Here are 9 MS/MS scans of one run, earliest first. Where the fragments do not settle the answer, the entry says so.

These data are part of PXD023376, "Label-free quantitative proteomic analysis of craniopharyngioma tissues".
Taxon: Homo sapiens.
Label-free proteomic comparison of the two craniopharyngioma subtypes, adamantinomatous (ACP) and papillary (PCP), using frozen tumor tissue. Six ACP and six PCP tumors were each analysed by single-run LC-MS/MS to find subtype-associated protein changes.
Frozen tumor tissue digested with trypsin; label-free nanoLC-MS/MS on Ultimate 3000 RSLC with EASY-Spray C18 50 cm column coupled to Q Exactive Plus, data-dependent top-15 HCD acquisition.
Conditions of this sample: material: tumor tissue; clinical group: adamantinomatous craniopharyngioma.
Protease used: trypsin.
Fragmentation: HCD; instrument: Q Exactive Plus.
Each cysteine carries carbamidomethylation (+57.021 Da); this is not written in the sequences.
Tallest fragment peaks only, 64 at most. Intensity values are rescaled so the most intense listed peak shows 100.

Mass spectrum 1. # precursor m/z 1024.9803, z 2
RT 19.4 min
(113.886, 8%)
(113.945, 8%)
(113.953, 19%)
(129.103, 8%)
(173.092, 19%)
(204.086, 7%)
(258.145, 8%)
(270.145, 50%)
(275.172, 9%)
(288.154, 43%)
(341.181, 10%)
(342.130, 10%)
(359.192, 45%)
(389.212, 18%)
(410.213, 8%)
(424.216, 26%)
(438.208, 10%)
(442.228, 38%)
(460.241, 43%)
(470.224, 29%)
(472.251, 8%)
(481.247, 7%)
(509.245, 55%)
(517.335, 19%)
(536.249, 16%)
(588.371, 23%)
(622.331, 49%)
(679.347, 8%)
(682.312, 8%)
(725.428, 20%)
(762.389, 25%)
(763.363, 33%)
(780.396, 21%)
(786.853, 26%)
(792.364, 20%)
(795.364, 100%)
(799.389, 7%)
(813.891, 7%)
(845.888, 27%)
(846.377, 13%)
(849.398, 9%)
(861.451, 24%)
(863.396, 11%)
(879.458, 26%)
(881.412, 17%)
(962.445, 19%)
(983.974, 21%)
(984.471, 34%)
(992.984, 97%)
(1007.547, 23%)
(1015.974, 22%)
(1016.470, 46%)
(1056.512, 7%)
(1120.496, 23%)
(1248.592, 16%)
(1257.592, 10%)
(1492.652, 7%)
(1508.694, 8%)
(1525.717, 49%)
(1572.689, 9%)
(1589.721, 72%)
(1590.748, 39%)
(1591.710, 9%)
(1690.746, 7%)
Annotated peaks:
129.103,y1-H2O
173.092,int AT
258.145,y2-NH3
270.145,b3-H2O
275.172,y2
288.154,b3
341.181,b4-H2O
342.130,int PED
359.192,b4
389.212,y3
442.228,b5-H2O
460.241,b5
470.224,int PEDK
472.251,y4-CH4SO
536.249,y4
682.312,y11^2
763.363,y13-CH4SO^2
786.853,y13-NH3^2
792.364,y6
795.364,y13^2
813.891,y14-CH4SO^2
845.888,y14^2
846.377,y7-NH3
863.396,y7
881.412,y15^2
992.984,prec-CH4SO^2
1015.974,prec-H2O^2
1016.470,prec-NH3^2
1120.496,y9
1248.592,y10
1257.592,b12
1492.652,y12
1525.717,y13-CH4SO
1572.689,y13-NH3
1589.721,y13
1690.746,y14
Top hit: SSLATPEDKEQAQQM[Oxidation]NQK
Certainty: 99%
Elemental formula: C82H137N25O34S
Theoretical neutral mass: 2047.9480 Da
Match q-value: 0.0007
Protein: Prolactin (PRL, P01236)
Precursor neutral mass: 2047.946 Da

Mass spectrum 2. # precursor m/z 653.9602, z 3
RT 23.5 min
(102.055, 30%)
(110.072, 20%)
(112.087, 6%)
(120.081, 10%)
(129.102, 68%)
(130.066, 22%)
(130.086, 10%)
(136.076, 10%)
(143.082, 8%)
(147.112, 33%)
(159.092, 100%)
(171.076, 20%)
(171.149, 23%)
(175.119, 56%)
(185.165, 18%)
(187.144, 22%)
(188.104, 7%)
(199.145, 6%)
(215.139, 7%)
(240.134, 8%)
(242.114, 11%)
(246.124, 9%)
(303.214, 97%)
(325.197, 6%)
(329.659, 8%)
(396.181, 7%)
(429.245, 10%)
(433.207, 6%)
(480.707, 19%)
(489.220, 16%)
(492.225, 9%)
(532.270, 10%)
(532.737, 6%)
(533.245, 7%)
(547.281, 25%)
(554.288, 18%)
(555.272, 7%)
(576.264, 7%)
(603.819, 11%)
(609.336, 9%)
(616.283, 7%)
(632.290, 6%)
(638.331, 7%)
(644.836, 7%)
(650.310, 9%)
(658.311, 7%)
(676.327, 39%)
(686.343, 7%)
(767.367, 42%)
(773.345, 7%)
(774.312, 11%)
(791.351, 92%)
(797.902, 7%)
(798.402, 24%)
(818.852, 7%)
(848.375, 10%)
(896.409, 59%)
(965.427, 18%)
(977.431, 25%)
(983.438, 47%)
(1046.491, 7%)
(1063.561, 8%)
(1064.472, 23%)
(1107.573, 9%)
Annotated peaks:
102.055,imm E
112.087,imm R-NH3
159.092,imm W
175.119,y1
303.214,y2
325.197,b3
329.659,y5-H2O^2
396.181,y6^2
480.707,y7-NH3^2
489.220,y7^2
492.225,b9^2
532.737,y8^2
547.281,y4
576.264,b10-H2O^2
638.331,b6
658.311,y5-H2O
676.327,y5
767.367,b7
773.345,y6-H2O
791.351,y6
896.409,b8
965.427,b9-H2O
977.431,y7
983.438,b9
1064.472,y8
Top hit: APRPQ[Deamidated]SEESWDEEDKR
Certainty: 95%
Elemental formula: C81H122N24O33
Theoretical neutral mass: 1958.8606 Da
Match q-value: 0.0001
Protein: Secretogranin-1 (CHGB, P05060)
Precursor neutral mass: 1958.859 Da

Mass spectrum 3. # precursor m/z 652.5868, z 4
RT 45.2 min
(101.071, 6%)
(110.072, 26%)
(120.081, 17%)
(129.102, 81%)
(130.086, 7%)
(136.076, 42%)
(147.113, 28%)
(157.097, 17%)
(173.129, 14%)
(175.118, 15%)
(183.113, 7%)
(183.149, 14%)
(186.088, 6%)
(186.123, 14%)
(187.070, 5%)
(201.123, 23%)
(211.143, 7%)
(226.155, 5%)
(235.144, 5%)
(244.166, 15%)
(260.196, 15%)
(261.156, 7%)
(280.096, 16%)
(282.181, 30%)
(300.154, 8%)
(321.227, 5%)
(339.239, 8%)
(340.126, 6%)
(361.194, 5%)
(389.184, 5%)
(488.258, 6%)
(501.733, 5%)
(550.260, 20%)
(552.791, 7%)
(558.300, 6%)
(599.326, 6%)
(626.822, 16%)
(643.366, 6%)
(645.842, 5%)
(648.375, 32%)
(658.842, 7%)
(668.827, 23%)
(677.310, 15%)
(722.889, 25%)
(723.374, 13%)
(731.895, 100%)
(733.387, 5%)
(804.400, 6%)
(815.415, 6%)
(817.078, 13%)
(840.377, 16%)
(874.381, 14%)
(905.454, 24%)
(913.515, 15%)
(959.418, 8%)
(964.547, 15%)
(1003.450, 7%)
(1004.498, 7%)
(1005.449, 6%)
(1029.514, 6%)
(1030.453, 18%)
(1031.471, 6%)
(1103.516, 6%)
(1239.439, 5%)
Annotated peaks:
101.071,imm Q
110.072,imm H
129.102,a2
130.086,y1-NH3
136.076,imm Y
147.113,y1
157.097,b2
173.129,int LS-CO
183.113,int LS-H2O
183.149,int IP-CO
186.088,int NA
201.123,int LS
211.143,int IP
226.155,int KP
260.196,y2
282.181,int AIP
340.126,int SHD
488.258,y12^3
550.260,int PLSHD
626.822,y10^2
648.375,y5
668.827,b13-NH3^2
722.889,y12-H2O^2
723.374,y12-NH3^2
731.895,y12^2
817.078,y21^3
913.515,y7
959.418,b9
1030.453,b10
Top hit: GVLCDKDGNAIPLSHDHKPYQLK via the M+2 peak
Certainty: 90%
Elemental formula: C114H181N33O35S
Theoretical neutral mass: 2604.3119 Da
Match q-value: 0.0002
Protein: Protein phosphatase 1L (PPM1L, Q5SGD2)
Precursor neutral mass: 2606.318 Da (M+2 peak)

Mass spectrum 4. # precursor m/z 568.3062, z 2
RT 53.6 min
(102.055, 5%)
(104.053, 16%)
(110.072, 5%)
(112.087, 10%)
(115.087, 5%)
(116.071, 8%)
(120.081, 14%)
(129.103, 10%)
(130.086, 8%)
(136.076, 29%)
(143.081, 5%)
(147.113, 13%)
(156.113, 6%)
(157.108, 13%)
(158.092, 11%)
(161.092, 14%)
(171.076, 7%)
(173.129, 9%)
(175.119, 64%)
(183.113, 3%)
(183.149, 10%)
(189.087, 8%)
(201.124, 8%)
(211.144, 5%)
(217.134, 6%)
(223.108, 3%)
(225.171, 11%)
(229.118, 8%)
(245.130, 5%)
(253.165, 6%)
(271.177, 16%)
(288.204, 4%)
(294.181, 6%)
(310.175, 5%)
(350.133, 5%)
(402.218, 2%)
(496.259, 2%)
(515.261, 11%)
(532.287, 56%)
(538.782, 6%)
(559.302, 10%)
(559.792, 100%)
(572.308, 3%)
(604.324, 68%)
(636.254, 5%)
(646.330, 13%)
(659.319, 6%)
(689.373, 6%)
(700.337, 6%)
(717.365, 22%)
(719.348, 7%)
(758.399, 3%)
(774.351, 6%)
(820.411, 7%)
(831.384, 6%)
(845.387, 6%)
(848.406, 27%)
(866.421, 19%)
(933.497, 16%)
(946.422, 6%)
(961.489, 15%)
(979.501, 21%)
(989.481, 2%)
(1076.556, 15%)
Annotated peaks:
104.053,imm M
112.087,imm R-NH3
120.081,imm F
157.108,y1-H2O
158.092,y1-NH3
175.119,y1
245.130,int ML
253.165,b2-NH3
271.177,y2-NH3
288.204,y2
402.218,y3-NH3
515.261,b4-NH3
532.287,b4
559.302,prec-H2O^2
559.792,prec-NH3^2
604.324,y5
646.330,b5
689.373,a6
700.337,b6-NH3
717.365,b6
719.348,y6
820.411,a7
831.384,b7-NH3
848.406,b7
866.421,y7
933.497,a8
961.489,b8
979.501,y8
Top hit: RLFDNAMLR
Certainty: 99%
Elemental formula: C49H82N16O13S
Theoretical neutral mass: 1134.5968 Da
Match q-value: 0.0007
Precursor neutral mass: 1134.598 Da

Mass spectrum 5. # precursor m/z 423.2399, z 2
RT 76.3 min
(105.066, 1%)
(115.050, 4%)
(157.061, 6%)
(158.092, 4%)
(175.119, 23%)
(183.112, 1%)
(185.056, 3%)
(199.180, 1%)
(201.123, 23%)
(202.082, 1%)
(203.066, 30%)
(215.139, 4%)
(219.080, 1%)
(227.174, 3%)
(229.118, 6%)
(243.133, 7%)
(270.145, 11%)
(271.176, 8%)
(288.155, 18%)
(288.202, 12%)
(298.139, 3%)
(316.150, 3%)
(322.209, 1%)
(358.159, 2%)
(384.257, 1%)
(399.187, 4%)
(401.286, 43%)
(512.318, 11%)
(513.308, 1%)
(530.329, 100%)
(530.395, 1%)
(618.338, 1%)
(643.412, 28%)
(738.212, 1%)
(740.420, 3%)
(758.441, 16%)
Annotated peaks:
158.092,y1-NH3
175.119,y1
185.056,b2-H2O
199.180,int LL-CO
201.123,int N[Deamidated]L-CO
203.066,b2
215.139,int LE-CO
227.174,int LL
229.118,int N[Deamidated]L
243.133,int LE
271.176,y2-NH3
288.155,a3
288.202,y2
298.139,b3-H2O
316.150,b3
322.209,y5^2
358.159,int N[Deamidated]LE
384.257,y3-NH3
401.286,y3
512.318,y4-H2O
513.308,y4-NH3
530.329,y4
643.412,y5
740.420,y6-H2O
758.441,y6
Top hit: SN[Deamidated]LELLR
Certainty: 99%
Elemental formula: C36H64N10O13
Theoretical neutral mass: 844.4654 Da
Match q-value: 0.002
Precursor neutral mass: 844.465 Da

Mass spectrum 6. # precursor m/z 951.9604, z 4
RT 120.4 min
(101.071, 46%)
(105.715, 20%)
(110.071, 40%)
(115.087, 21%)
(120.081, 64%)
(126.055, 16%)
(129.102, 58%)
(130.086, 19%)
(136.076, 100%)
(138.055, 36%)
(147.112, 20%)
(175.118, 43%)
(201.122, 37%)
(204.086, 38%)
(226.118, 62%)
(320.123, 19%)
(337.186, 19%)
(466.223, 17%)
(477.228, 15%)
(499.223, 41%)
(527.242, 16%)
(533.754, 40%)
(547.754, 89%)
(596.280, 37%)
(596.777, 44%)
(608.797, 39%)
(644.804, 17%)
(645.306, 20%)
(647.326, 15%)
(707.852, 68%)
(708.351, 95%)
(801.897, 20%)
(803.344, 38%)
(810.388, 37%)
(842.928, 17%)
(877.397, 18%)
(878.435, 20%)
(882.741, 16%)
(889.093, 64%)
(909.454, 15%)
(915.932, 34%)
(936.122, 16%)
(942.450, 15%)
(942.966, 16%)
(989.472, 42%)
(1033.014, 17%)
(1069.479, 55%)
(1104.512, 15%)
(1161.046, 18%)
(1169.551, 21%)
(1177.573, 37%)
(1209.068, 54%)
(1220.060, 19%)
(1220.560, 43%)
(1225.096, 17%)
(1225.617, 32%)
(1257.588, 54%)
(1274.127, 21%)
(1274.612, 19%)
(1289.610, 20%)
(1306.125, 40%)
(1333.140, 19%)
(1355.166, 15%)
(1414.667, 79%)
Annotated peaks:
101.071,imm Q
120.081,imm F
129.102,y1-H2O
130.086,y1-NH3
136.076,imm Y
147.112,y1
608.797,y10^2
707.852,y12^2
708.351,y12^2 M+1
878.435,b7-H2O
915.932,y16^2
989.472,y17^2
1069.479,y18^2
1161.046,y20-NH3^2
1169.551,y20^2
1220.060,y21^2
1220.560,y21^2 M+1
1333.140,b23-H2O^2
1414.667,y12
Top hit: EQKYSFLQNPQTSLCFSESIPTPSNREETQQK via the M+3 peak
Certainty: 85%
Elemental formula: C163H253N45O58S
Theoretical neutral mass: 3800.7952 Da
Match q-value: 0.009
Protein: Somatotropin (GH1, P01241)
Precursor neutral mass: 3803.812 Da (M+3 peak)

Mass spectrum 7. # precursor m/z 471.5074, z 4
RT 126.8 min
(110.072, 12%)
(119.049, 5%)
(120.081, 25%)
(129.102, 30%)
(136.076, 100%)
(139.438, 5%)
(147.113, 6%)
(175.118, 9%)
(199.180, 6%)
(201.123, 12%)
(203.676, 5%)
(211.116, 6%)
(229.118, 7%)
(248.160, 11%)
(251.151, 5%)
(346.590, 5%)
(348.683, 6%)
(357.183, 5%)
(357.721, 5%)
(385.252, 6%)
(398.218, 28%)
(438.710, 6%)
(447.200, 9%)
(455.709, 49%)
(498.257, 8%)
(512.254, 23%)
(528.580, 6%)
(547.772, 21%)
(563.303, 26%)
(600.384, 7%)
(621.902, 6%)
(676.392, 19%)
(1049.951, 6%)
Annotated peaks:
110.072,imm H
129.102,y1-H2O
147.113,y1
248.160,y2
447.200,b9-NH3^2
455.709,b9^2
512.254,b10^2
547.772,b11^2
563.303,y5
676.392,y6
Top hit: KN[Deamidated]GGLGHMNIALLSDLTK
Certainty: 65%
Next best: KNGGLGHMN[Deamidated]IALLSDLTK (20%)
The fragments leave the site open.
Protein: Thioredoxin-dependent peroxide reductase, mitochondrial (PRDX3, P30048)
Precursor neutral mass: 1882.000 Da

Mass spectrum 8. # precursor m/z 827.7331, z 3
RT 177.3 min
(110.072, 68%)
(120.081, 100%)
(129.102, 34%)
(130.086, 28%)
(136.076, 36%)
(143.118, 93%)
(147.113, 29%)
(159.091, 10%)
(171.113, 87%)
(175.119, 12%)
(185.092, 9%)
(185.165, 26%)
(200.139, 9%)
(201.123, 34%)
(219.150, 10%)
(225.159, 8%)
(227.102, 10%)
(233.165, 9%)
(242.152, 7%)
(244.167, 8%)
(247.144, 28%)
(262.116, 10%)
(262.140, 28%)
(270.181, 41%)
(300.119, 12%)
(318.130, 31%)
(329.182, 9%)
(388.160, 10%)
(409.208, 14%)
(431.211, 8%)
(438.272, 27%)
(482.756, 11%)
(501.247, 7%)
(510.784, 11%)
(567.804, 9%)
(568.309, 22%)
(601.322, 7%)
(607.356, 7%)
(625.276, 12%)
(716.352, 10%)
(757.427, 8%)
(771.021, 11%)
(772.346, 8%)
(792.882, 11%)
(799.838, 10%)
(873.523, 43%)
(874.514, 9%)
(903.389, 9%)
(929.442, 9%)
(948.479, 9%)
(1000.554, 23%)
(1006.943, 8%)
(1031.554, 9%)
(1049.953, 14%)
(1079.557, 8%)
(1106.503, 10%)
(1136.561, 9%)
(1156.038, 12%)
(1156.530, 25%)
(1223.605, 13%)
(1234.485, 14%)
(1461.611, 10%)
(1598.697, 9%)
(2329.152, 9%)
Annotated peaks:
110.072,imm H
120.081,imm F
129.102,y1-H2O
130.086,y1-NH3
136.076,imm Y
143.118,a2
147.113,y1
171.113,b2
201.123,int LS
262.140,y2
270.181,b3
388.160,int SHY
409.208,y3
501.247,int LSHY
510.784,b9^2
567.804,b10^2
607.356,b6
625.276,y5
772.346,y6
799.838,y13^2
903.389,y7
1049.953,y17^2
1106.503,y18^2
1156.038,y19^2
1156.530,y19^2 M+1
1234.485,y10
1461.611,y12
1598.697,y13
Top hit: AVVLSHYIHNLSS[Formyl]EMFSEFDK
Certainty: 45%
Next best: AVVLSHYIHNLS[Formyl]SEMFSEFDK (40%)
The fragments leave the site open.
Protein: Prolactin (PRL, P01236)
Precursor neutral mass: 2480.177 Da

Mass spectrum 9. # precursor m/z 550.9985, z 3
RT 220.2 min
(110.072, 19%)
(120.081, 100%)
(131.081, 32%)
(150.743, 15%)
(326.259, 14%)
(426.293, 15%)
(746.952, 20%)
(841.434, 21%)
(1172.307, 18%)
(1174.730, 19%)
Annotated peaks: no assignments
Top hit: none found
Precursor neutral mass: 1649.974 Da